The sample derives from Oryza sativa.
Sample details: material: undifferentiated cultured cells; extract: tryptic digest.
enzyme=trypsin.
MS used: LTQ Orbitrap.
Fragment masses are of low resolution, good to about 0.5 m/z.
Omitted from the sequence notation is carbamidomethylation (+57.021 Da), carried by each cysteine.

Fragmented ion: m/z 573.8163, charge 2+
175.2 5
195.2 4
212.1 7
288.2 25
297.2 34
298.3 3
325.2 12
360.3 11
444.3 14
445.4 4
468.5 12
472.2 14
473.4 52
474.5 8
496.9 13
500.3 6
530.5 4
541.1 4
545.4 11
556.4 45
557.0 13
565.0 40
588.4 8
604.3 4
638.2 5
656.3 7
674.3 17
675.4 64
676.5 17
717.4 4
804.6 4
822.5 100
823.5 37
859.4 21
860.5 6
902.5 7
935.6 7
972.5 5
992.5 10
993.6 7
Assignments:
175.2	y_1 +R
360.3	y_3 +GK
473.4	y_4 +I
588.4	y_5 +D
675.4	y_6 +S
822.5	y_7 +F
935.6	y_8 +L
468.5	y_8²⁺
992.5	y_9 +G
496.9	y_9²⁺
545.4	y_10²⁺ +P
212.1	b_3 +GPG
325.2	b_4 +L
472.2	b_5 +F
674.3	b_7 +SD
972.5	b_10 +IGK
656.3	b_7-H2O
297.2	a_4
444.3	a_5
565.0	p-H2O²⁺
474.5	y_4 13C
676.5	y_6 13C
823.5	y_7 13C
993.6	y_9 13C
Likeliest peptide: GPGLFSDIGKR 99%
Molecular formula: C51H83N15O15 | Mass error: -1.1 ppm | Matched intensity: 76% | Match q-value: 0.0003 | Protein match: Mitochondrial outer membrane protein porin 5 (VDAC5, Q84P97) | Organism: Oryza sativa